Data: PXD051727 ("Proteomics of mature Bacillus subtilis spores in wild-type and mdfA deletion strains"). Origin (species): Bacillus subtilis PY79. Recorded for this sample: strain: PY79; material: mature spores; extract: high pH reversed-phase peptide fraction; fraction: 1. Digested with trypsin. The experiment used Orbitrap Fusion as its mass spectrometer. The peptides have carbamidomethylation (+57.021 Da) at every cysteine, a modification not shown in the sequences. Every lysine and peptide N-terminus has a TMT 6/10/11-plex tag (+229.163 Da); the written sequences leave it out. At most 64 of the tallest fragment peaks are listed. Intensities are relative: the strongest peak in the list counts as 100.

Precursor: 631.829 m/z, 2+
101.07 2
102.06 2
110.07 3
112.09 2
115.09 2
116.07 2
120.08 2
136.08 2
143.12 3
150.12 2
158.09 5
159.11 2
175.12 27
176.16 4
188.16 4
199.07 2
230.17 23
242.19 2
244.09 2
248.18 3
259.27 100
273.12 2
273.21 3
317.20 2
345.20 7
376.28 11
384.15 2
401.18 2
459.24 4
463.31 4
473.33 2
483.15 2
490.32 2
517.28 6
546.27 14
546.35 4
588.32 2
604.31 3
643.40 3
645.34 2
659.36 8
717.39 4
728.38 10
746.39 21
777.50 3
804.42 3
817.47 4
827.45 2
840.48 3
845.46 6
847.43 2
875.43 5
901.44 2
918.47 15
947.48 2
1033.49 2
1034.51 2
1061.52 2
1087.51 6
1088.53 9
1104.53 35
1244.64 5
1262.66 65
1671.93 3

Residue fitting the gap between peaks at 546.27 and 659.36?
The interval measures 113.09 and matches leucine or isoleucine (L/I), residue mass 113.08.

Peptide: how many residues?
Residues: 9.

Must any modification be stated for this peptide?
No, nothing to report.

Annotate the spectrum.
175.12 y1+ +R; 517.28 y4+ +VQD; 604.31 y5+ +S; 717.39 y6+ +I; 804.42 y7+ +S; 918.47 y8+ +N; 345.20 b1+ +D; 459.24 b2+ +N; 546.27 b3+ +S; 659.36 b4+ +I; 746.39 b5+ +S; 845.46 b6+ +V; 158.09 y1-NH3+; 273.12 y2-NH3+; 401.18 y3-NH3+; 901.44 y8-NH3+; 728.38 b5-H2O+; 827.45 b6-H2O+; 317.20 a1+; 817.47 a6+; 1262.66 precursor+; 101.07 immonium Q; 112.09 immonium R-NH3; 230.17 tag ion

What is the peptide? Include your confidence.
DNSISVQDR
Estimated confidence: very high, 99%

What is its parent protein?
DNA topoisomerase 4 subunit B (parE, Q59192), residues 69 to 77.